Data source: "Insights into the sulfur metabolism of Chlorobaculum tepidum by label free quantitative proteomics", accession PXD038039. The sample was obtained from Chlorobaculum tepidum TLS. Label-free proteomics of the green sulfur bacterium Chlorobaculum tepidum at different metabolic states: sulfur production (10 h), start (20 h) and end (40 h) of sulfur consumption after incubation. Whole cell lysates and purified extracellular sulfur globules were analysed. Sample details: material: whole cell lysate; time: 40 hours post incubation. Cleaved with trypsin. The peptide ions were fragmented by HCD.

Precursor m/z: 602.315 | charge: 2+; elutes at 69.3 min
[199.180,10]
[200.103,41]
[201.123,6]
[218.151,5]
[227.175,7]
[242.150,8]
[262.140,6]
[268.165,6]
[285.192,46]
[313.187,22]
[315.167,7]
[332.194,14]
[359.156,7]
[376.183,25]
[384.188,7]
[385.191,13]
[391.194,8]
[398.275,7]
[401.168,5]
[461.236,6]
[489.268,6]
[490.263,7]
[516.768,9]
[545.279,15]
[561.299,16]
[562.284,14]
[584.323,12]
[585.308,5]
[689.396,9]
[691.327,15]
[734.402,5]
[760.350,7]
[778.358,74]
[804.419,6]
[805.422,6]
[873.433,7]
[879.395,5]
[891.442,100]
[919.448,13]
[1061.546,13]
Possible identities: {"AAGILSETENAK": "very high, 99%"}
Modified residues: none; Theoretical neutral mass: 1202.6143 Da; Share of listed intensity explained: 67%; Organism: Chlorobaculum tepidum; Order not shown by the fragments: A11-K12
Ion assignments:
  891.442 y8
  778.358 y7
  285.192 a4
  200.103 b3
  313.187 b4
  691.327 y6
  562.284 y5
  332.194 y3
  1061.546 y10
  199.180 int IL-CO
  242.150 int AGI
  873.433 y8-H2O
  227.175 int IL
  760.350 y7-H2O
  315.167 y3-NH3
  201.123 y2-NH3
  461.236 y4
  218.151 y2